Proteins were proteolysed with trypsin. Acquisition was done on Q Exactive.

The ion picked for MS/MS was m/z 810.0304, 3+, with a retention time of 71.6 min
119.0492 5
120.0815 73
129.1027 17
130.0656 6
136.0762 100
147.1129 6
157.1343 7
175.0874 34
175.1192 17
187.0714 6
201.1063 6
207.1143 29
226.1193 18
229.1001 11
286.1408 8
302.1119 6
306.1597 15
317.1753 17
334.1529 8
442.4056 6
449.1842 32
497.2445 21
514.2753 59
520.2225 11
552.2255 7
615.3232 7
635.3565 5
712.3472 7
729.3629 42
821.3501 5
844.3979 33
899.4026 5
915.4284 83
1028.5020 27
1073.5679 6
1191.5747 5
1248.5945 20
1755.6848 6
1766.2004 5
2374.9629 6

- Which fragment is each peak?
  - 175.1192: y1
- 514.2753: y4
- 615.3232: y5
- 729.3629: y6
- 844.3979: y7
- 915.4284: y8
- 1028.5020: y9
- 1191.5747: y10
- 1248.5945: y11
- 334.1529: b2
- 449.1842: b3
- 520.2225: b4
- 821.3501: b7
- 497.2445: y4-NH3
- 712.3472: y6-NH3
- 306.1597: a2
- 187.0714: DA internal
- 201.1063: PM-CO internal
- 226.1193: PQ internal
- 229.1001: PM internal
- 286.1408: DAV internal
- 302.1119: WD internal
- 120.0815: immonium F
- 136.0762: immonium Y

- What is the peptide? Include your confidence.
  FWDAVSDPMMGYIADNTPQNR
P(correct): 99%

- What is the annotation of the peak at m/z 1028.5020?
  The signal at m/z 1028.5020 corresponds to y9, namely the last 9 residues (IADNTPQNR), charge 1+.